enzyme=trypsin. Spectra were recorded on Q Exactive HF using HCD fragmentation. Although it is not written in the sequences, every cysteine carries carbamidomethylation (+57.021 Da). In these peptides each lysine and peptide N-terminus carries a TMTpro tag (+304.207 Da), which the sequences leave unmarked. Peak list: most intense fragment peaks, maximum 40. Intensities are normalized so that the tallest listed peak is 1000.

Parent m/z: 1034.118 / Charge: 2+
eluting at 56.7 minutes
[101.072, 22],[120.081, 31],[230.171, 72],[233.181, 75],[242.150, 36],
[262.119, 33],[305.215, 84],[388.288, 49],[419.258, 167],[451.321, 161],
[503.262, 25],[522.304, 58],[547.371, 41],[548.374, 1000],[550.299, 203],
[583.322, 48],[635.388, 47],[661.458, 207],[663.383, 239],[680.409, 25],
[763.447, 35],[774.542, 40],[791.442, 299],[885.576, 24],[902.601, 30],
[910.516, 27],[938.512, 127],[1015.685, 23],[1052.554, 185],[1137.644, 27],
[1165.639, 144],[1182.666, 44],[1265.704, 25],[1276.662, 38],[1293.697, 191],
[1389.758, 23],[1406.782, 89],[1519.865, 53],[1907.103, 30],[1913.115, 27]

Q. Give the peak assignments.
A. 451.321 y1 +K, 548.374 y2 +P, 661.458 y3 +L, 774.542 y4 +I, 902.601 y5 +Q, 1015.685 y6 +L, 419.258 b1 +N, 550.299 b2 +M, 663.383 b3 +L, 791.442 b4 +Q, 938.512 b5 +F, 1052.554 b6 +N, 1165.639 b7 +L, 1293.697 b8 +Q, 1406.782 b9 +I, 1519.865 b10 +L, 885.576 y5-NH3, 1276.662 b8-NH3, 1389.758 b9-NH3, 522.304 a2, 635.388 a3, 763.447 a4, 910.516 a5, 1137.644 a7, 1265.704 a8, 242.150 internal-LQ, 262.119 internal-FN, 503.262 internal-LQFN, 101.072 imm Q, 120.081 imm F, 305.215 cleaved tag

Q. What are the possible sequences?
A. {"NMLQFNLQILPK": 0.99}